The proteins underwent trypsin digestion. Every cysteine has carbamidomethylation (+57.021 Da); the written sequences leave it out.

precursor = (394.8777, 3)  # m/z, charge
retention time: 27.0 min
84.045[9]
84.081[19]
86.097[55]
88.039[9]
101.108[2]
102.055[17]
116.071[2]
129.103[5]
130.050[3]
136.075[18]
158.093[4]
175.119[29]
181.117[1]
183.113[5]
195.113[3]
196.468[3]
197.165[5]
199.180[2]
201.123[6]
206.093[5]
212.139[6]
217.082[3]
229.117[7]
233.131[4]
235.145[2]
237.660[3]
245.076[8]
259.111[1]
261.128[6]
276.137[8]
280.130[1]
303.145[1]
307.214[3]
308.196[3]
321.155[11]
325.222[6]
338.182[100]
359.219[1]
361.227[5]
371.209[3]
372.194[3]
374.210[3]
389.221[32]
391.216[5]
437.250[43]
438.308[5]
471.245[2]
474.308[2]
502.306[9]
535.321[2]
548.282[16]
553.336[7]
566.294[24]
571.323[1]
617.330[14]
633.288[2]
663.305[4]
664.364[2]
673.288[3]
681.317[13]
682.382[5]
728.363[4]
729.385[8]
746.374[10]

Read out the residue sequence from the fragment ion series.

The neutral mass calculated from the precursor m/z 394.8777 and charge 3+ is 1181.611 Da.

y series, C-terminal end first, starting from the mass of water plus a proton (19.018):
y1 175.119: +156.101 = R
y2 338.182: +163.063 = Y
y3 437.250: +99.068 = V
y4 566.294: +129.044 = E
y5 681.317: +115.023 = D
From the last y ion to the intact peptide (MH+): 501.30 = residues not identified by this step

b series, N-terminal end first, starting from the mass of a proton (1.007):
b2 276.137: +275.130 = maybe F + Q, or K + M(+15.99); order not shown
b3 389.221: +113.084 = L/I
b4 502.306: +113.085 = L/I
b5 617.330: +115.024 = D
b6 746.374: +129.044 = E
The last b ion falls 418.23 short of MH+ minus water, which corresponds to residues not identified by this step

What the steps support is [gap 275.130]LLDEVYR; they leave the rest open. Leu and Ile weigh the same, so both are written L.

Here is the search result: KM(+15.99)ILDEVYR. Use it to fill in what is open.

KM(+15.99) accounts for the 275.130 gap (calc. 275.130).
Total: 1181.611 Da calculated, 1181.611 Da from the precursor.

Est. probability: 99%
Annotated peaks: 338.182 = y2; 86.097 = imm. L/I; 437.250 = y3; 389.221 = b3; 175.119 = y1; 566.294 = y4; 84.081 = imm. K-NH3; 136.075 = imm. Y; 102.055 = imm. E; 548.282 = y4-H2O; 617.330 = b5; 681.317 = y5; 321.155 = y2-NH3; 746.374 = b6; 502.306 = b4; 88.039 = imm. D; 84.045 = imm. E-H2O; 245.076 = internal DE; 276.137 = b2; 229.117 = internal LD; 553.336 = b5-CH4SO; 201.123 = internal LD-CO; 261.128 = internal M(+15.99)I; 212.139 = b2-CH4SO; 325.222 = b3-CH4SO; 438.308 = b4-CH4SO; 361.227 = a3; 158.093 = y1-NH3; 728.363 = b6-H2O; 663.305 = y5-H2O; 233.131 = internal M(+15.99)I-CO; 195.113 = b3++; 217.082 = internal DE-CO; 371.209 = b3-H2O; 372.194 = b3-NH3; 374.210 = internal M(+15.99)IL; 471.245 = internal ILDE; 474.308 = a4; 101.108 = a1; 259.111 = b2-NH3